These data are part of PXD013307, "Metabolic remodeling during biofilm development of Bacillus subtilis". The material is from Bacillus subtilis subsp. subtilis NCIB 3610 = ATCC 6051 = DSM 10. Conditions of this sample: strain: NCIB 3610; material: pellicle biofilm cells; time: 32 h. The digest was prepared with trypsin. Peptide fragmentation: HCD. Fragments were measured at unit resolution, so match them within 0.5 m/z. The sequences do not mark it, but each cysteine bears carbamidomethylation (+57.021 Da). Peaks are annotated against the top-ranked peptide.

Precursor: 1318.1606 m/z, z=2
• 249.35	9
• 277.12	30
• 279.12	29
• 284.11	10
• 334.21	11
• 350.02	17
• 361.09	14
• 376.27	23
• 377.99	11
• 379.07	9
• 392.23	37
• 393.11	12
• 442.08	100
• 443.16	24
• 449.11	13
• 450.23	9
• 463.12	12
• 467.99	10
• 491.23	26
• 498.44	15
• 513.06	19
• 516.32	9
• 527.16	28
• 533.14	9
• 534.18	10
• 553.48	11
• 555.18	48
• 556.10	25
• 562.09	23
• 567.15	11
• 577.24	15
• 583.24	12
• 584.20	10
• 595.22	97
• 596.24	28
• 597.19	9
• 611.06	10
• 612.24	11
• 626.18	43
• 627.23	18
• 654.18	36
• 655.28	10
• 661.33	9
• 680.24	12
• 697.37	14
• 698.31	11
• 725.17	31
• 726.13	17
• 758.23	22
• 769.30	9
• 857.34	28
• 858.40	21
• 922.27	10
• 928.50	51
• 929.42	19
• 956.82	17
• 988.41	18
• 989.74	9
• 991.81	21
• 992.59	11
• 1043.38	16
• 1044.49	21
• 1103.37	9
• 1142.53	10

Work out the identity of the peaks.
442.08 [b3] | 595.22 [y5] | 928.50 [y8] | 555.18 [b4] | 626.18 [a5] | 654.18 [b5] | 725.17 [b6] | 279.12 [b2] | 596.24 [y5 M+1] | 527.16 [a4] | 443.16 [b3 M+1] | 758.23 [y6] | 929.42 [y8 M+1] | 726.13 [b6 M+1] | 1043.38 [y9] | 577.24 [y5-H2O] | 361.09 [y3] | 697.37 [a6] | 655.28 [b5 M+1] | 1142.53 [y10] | 1103.37 [b10-H2O]

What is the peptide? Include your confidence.
1. YDYLVAPVSLWDAVDGLYPHVDK, 0.99

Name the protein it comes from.
AB hydrolase superfamily protein YclE (yclE, P94407), residues 231 to 253.